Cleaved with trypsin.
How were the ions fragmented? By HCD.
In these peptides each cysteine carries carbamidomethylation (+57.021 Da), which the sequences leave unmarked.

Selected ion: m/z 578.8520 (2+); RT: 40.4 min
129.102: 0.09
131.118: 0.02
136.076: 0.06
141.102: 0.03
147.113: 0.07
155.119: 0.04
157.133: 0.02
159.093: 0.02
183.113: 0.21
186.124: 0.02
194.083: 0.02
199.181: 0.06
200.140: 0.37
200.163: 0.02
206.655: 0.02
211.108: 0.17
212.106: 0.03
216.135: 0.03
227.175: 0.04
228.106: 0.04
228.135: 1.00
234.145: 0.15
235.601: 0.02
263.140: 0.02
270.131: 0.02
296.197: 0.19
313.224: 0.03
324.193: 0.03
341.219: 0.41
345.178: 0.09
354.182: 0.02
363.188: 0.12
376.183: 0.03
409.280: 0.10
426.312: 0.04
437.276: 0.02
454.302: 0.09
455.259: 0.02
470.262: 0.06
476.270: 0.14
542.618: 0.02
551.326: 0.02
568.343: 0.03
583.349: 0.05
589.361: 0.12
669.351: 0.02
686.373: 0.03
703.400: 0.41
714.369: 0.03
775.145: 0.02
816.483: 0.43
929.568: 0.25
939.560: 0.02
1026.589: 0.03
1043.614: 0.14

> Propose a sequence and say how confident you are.
LNIINLLESK (confidence 99%)

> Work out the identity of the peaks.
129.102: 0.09 [y1-H2O]
131.118: 0.02 [n/a]
136.076: 0.06 [n/a]
141.102: 0.03 [n/a]
147.113: 0.07 [y1]
155.119: 0.04 [n/a]
157.133: 0.02 [n/a]
159.093: 0.02 [n/a]
183.113: 0.21 [n/a]
186.124: 0.02 [n/a]
194.083: 0.02 [n/a]
199.181: 0.06 [internal-II-CO]
200.140: 0.37 [a2]
200.163: 0.02 [n/a]
206.655: 0.02 [n/a]
211.108: 0.17 [b2-NH3]
212.106: 0.03 [n/a]
216.135: 0.03 [y2-H2O]
227.175: 0.04 [internal-II]
228.106: 0.04 [n/a]
228.135: 1.00 [b2]
234.145: 0.15 [y2]
235.601: 0.02 [n/a]
263.140: 0.02 [n/a]
270.131: 0.02 [n/a]
296.197: 0.19 [n/a]
313.224: 0.03 [a3]
324.193: 0.03 [b3-NH3]
341.219: 0.41 [b3]
345.178: 0.09 [y3-H2O]
354.182: 0.02 [n/a]
363.188: 0.12 [y3]
376.183: 0.03 [n/a]
409.280: 0.10 [n/a]
426.312: 0.04 [a4]
437.276: 0.02 [b4-NH3]
454.302: 0.09 [b4]
455.259: 0.02 [internal-NIIN]
470.262: 0.06 [internal-NLLE]
476.270: 0.14 [y4]
542.618: 0.02 [n/a]
551.326: 0.02 [n/a]
568.343: 0.03 [b5]
583.349: 0.05 [n/a]
589.361: 0.12 [y5]
669.351: 0.02 [n/a]
686.373: 0.03 [y6-NH3]
703.400: 0.41 [y6]
714.369: 0.03 [n/a]
775.145: 0.02 [n/a]
816.483: 0.43 [y7]
929.568: 0.25 [y8]
939.560: 0.02 [n/a]
1026.589: 0.03 [y9-NH3]
1043.614: 0.14 [y9]